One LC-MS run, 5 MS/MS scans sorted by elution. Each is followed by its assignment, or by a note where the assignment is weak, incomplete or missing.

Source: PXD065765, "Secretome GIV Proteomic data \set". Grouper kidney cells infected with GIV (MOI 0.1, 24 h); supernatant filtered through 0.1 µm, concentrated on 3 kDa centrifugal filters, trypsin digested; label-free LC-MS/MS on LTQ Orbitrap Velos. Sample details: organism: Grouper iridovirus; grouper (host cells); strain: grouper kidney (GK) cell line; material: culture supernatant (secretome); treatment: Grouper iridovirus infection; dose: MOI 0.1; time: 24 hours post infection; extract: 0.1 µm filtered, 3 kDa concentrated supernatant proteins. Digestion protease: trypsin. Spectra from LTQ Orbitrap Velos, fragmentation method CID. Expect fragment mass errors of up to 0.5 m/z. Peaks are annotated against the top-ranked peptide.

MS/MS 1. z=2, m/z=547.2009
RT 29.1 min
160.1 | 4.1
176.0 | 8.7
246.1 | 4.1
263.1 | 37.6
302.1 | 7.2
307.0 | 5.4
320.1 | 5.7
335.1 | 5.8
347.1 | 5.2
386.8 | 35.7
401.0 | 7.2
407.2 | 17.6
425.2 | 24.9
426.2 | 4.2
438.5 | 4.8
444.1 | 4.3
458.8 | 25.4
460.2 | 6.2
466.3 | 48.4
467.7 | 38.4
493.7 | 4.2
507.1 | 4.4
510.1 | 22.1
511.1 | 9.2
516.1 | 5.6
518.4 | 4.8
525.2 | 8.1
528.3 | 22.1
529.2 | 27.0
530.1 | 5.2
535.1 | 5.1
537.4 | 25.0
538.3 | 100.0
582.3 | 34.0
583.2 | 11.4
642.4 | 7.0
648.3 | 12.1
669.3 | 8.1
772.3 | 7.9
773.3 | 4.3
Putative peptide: not identified

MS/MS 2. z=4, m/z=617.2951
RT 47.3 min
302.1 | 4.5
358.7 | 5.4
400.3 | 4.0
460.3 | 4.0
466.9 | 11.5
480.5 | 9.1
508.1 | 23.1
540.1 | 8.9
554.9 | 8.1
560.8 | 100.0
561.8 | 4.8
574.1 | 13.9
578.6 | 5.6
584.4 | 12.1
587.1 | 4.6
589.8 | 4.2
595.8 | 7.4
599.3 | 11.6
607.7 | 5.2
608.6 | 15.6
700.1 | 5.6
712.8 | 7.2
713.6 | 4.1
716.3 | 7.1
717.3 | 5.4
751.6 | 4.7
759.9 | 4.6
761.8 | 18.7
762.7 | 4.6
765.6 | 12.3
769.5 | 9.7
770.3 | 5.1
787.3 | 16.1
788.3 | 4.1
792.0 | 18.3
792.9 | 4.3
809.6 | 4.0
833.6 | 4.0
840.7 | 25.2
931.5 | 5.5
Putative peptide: unknown

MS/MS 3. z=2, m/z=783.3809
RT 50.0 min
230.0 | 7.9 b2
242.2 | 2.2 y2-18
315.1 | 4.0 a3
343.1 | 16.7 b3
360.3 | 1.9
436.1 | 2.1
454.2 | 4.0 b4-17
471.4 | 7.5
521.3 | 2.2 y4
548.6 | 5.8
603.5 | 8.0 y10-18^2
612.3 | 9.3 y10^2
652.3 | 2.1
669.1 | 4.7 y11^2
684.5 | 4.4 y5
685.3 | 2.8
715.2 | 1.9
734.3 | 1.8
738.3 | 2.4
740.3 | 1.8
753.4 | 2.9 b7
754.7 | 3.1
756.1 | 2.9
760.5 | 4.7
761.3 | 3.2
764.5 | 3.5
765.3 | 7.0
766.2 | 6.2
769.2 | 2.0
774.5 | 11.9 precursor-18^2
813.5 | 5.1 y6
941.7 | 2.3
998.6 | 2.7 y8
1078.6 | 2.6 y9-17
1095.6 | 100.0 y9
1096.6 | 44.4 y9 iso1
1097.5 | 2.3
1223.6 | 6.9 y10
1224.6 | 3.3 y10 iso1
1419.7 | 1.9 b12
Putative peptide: DNIQPGQEYNFLK - moderate or DNIQPGQEYNFIK - very low
I/L variants: identical fragment masses.

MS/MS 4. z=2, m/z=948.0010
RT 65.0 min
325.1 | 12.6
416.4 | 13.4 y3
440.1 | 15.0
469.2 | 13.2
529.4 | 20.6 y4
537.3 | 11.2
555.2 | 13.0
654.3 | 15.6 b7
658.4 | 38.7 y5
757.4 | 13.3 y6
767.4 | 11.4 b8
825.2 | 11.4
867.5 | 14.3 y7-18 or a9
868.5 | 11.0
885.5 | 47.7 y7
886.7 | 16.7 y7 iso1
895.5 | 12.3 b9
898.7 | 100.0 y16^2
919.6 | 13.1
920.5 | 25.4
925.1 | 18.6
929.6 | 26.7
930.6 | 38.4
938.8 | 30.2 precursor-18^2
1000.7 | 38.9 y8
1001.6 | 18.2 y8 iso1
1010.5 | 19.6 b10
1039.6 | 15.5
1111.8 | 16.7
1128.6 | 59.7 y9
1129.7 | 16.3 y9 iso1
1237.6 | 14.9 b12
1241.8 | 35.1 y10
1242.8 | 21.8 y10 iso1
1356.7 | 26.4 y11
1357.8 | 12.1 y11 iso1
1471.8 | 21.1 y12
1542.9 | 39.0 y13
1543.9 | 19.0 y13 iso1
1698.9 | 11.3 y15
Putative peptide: VPGVADDIQDQVELLQR - very high
Error: +4.1 ppm
Share of listed intensity explained: 74%

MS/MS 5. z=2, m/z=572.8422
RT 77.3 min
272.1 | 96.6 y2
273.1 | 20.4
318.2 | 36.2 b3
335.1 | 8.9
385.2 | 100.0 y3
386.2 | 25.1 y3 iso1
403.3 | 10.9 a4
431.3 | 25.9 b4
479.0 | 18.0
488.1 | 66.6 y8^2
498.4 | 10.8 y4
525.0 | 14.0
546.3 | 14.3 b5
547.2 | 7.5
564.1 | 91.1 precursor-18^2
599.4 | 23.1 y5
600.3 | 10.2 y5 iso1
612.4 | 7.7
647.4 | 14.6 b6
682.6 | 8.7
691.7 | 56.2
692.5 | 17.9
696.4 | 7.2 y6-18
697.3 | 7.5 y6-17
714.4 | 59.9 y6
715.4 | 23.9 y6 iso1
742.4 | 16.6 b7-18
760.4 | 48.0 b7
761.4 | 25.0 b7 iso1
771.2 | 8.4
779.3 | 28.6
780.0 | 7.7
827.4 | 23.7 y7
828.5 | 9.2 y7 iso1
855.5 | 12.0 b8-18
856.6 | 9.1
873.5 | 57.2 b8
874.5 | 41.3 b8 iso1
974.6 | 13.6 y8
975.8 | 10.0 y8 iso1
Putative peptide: GIFLDTILPR - very high
Error: +4.1 ppm
Share of listed intensity explained: 81%